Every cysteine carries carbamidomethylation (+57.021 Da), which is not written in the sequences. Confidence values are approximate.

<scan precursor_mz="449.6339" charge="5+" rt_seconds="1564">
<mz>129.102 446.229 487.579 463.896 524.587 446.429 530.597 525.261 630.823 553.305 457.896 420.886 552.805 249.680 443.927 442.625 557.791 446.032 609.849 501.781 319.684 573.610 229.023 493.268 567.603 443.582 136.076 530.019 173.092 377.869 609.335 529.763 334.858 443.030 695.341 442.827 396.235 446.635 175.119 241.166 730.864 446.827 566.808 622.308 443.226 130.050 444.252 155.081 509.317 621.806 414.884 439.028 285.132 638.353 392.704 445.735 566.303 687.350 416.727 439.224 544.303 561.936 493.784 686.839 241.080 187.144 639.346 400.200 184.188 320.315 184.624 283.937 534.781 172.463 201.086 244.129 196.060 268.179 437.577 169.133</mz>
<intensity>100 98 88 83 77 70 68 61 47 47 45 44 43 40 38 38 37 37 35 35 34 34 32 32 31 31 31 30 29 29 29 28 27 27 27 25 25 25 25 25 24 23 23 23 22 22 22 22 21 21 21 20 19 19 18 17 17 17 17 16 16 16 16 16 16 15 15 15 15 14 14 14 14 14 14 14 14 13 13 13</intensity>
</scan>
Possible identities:
- KRQLEEAEEEATRANASRR	highly likely, 90%
Modifications: none
Mass error: -1.6 ppm
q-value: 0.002
Protein's organism: Homo sapiens
Marked peaks:
175.119,y1
268.179,b2-NH3
319.684,b5-NH3^2
334.858,y9^3
377.869,y10^3
396.235,b3-NH3
420.886,y11^3
446.032,precursor-H2O^5
446.229,precursor-NH3^5
446.429,precursor-NH3^5 13C
463.896,y12^3
487.579,y13^3
493.268,y9-NH3^2
501.781,y9^2
509.317,b4-NH3
530.597,y14^3
557.791,y10-NH3^2
566.303,y10^2
566.808,y10^2 13C
573.610,y15^3
621.806,b10^2
622.308,y11-NH3^2
630.823,y11^2
638.353,b5-NH3
686.839,y12-NH3^2
695.341,y12^2
730.864,y13^2

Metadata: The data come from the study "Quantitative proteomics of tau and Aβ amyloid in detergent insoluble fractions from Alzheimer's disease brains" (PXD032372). The origin of the sample is Homo sapiens. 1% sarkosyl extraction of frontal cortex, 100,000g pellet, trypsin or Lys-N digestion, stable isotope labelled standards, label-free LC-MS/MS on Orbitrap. Experimental condition: material: frontal cortex; clinical group: Alzheimer's disease. The proteins underwent Lys-N digestion. Mass spectrometer: Orbitrap Eclipse. Fragmentation method: HCD.